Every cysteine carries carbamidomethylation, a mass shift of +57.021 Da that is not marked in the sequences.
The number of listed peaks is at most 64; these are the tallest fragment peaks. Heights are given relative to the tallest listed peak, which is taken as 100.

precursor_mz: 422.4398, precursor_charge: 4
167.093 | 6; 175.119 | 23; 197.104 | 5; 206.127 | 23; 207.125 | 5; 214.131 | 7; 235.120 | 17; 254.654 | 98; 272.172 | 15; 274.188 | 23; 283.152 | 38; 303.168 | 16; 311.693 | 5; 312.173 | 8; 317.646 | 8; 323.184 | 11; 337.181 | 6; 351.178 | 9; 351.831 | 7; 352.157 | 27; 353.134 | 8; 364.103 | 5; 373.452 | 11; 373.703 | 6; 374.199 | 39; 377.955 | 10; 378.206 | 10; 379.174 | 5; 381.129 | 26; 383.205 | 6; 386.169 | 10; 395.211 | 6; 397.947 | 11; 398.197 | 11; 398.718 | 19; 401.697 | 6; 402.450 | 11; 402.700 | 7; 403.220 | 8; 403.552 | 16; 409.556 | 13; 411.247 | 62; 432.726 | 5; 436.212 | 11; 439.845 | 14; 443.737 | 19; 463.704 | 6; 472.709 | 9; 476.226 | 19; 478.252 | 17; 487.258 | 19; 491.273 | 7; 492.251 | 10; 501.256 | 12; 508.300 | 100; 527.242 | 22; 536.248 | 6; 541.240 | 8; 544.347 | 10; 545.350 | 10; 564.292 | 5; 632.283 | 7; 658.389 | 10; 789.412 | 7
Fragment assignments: 175.12 is y1+ +R; 274.19 is y2+ +V; 411.25 is y3+ +H; 206.13 is y3++; 508.30 is y4+ +P; 254.65 is y4++; 323.18 is y5++ +H; 789.41 is y7+ +SG; 395.21 is y7++; 443.74 is y8++ +P; 527.24 is y9++ +S(+79.97); 351.83 is y9+++; 436.21 is y11+++ +PR; 214.13 is b2+ +GR; 381.13 is b3+ +S(+79.97); 317.65 is b5++ +PR; 491.27 is y4-NH3+; 478.25 is y9-H3PO4++; 197.10 is b2-NH3+; 283.15 is b3-H3PO4+; 364.10 is b3-NH3+; 352.16 is b6-H3PO4++; 472.71 is b9-H3PO4++; 541.24 is b10-H3PO4++; 353.13 is a3+; 397.95 is p-H3PO4++++; 207.13 is HP-CO internal; 235.12 is HP internal; 379.17 is PSGH internal; 476.23 is PSGHP internal; 398.20 is p-H3PO4++++ 13C
Suggested sequence: GRS(+79.97)PRS(+79.97)PSGHPHVR [very strong]
Molecular formula: C63H105N27O24P2
Monoisotopic mass: 1685.7301 Da
Observed mass: 1685.730 Da
Order not fixed by the main ion series: G1-R2, P4-R5, S8-G9

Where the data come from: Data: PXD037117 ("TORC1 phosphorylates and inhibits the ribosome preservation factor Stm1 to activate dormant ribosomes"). The study's record names Saccharomyces cerevisiae and Homo sapiens. The mass spectrometer was Orbitrap Fusion Lumos.